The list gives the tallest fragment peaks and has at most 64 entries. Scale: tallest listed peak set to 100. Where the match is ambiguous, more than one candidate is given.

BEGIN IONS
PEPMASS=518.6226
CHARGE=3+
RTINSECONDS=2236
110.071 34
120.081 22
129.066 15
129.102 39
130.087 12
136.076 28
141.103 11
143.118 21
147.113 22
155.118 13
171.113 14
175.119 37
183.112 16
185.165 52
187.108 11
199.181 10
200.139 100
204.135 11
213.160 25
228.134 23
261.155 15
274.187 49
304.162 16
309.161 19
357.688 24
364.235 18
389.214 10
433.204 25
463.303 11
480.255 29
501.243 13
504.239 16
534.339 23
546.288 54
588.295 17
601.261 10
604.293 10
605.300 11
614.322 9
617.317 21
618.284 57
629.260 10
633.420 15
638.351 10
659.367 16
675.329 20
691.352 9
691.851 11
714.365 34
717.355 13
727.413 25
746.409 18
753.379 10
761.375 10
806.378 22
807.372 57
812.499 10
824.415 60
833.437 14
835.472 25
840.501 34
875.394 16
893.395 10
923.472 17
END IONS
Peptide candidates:
- ETNRLLLPHAFSR: near certain, 99%
Elemental formula: C69H112N22O19 | Theoretical neutral mass: 1552.8474 Da | Share of listed intensity explained: 22% | Bonds covered: 7 of 12 | Measured neutral mass: 1552.846 Da
Fragment annotation:
y1+: 175.119
y4+: 480.255
y5+: 617.317
y5++: 309.161
y6+: 714.365
y6++: 357.688
b4+: 501.243
b5+: 614.322
b6+: 727.413
b7+: 840.501
b11-NH3++: 638.351
a7+: 812.499
imm H: 110.071
imm F: 120.081

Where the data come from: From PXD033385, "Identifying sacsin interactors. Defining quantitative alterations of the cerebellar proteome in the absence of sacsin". Species in the dataset: Homo sapiens and Mus musculus. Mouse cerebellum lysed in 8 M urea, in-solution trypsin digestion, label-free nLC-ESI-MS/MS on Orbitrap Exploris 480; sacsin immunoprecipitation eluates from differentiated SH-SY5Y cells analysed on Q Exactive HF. Experimental condition: strain: C57BL/6; material: cerebellum; genotype: wild type; extract: whole tissue lysate (8 M urea); method: Orbitrap Exploris 480. Digestion enzyme: trypsin. Fragmentation | HCD.